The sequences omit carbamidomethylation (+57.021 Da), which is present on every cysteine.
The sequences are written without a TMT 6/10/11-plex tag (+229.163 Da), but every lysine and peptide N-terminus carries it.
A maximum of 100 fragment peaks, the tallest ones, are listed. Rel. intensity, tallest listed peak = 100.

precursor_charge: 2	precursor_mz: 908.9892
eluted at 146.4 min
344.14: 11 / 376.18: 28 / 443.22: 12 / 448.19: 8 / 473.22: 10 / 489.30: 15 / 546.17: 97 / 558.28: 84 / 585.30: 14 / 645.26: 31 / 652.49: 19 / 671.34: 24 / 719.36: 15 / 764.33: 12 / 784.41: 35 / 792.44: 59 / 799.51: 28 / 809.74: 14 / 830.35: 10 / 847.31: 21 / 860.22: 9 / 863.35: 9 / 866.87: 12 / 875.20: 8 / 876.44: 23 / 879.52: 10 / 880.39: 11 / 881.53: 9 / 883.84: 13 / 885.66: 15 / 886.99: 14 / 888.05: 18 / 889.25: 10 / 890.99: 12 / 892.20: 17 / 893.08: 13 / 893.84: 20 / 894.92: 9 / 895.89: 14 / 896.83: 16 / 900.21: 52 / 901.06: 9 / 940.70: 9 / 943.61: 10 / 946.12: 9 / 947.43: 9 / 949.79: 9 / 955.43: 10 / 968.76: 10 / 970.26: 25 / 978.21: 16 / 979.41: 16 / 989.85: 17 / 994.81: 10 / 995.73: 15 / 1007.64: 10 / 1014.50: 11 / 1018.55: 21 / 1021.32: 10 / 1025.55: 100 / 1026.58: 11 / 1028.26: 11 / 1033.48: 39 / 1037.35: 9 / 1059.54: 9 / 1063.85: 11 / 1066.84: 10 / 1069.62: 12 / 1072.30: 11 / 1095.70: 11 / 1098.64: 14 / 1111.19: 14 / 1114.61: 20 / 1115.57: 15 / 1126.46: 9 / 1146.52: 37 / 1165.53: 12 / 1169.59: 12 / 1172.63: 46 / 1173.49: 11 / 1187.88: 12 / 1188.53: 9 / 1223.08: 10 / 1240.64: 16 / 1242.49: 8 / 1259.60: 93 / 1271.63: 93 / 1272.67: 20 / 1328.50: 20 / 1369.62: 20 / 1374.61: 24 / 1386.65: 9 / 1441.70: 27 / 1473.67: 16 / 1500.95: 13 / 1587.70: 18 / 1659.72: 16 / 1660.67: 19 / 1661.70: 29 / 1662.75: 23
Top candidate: NVDILWQAAEICR 90%
Modifications: only the fixed ones; Chemical formula: C77[13C]4H130N21[15N]O23S; Calculated monoisotopic mass: 1815.9504 Da; Error: +7.4 ppm; Share of listed intensity explained: 27%; Backbone bonds with an ion: 10 of 12; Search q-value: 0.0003; Protein: Inositol polyphosphate-4-phosphatase type I A (INPP4A, Q96PE3); Organism: Homo sapiens; Precursor neutral mass: 1815.964 Da
Peak annotations: 344.14 b1; 443.22 b2; 448.19 y3; 558.28 b3; 671.34 b4; 719.36 y6; 784.41 b5; 830.35 y7-NH3; 847.31 y7; 900.21 parent-H2O^2+; 1033.48 y8; 1098.64 b7; 1146.52 y9; 1169.59 b8; 1240.64 b9; 1259.60 y10; 1369.62 b10; 1374.61 y11; 1473.67 y12

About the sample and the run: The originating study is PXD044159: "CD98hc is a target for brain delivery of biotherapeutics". organism=Homo sapiens. The digest was prepared with trypsin. For these measurements the instrument was Orbitrap Fusion and fragmentation was done by CID. Low-resolution MS/MS; allow 0.5 m/z on fragment masses.